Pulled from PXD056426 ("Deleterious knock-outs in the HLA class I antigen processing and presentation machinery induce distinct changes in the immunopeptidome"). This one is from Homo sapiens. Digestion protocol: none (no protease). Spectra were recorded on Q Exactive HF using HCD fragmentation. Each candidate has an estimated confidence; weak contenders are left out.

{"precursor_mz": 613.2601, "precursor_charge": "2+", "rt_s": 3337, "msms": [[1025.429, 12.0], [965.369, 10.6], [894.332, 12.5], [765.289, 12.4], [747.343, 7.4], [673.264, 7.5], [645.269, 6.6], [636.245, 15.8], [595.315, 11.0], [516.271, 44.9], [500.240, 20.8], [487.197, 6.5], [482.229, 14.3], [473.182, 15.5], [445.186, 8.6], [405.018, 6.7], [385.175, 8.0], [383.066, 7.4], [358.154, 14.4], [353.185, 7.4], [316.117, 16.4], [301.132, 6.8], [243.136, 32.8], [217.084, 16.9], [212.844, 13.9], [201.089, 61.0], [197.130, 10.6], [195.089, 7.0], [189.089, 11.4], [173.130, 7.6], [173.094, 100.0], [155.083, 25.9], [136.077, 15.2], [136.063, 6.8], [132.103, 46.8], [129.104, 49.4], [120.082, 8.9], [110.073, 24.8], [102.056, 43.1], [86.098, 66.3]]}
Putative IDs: {"AEDYGHYEEL": "very strong"}
Modified residues: none | Explained intensity: 61% | Backbone bonds with an ion: 6 of 9 | Protein's organism: Homo sapiens
Annotated peaks: 86.10 [imm. L/I] | 102.06 [imm. E] | 110.07 [imm. H] | 132.10 [y1] | 136.08 [imm. Y] | 173.09 [a2] | 195.09 [int(GH)] | 201.09 [b2] | 243.14 [y2-H2O] | 301.13 [int(HY)] | 316.12 [b3] | 358.15 [int(YGH)] | 473.18 [int(DYGH)] | 487.20 [int(GHYE)] | 645.27 [a6] | 673.26 [b6] | 747.34 [y6] | 965.37 [b8] | 1025.43 [y8]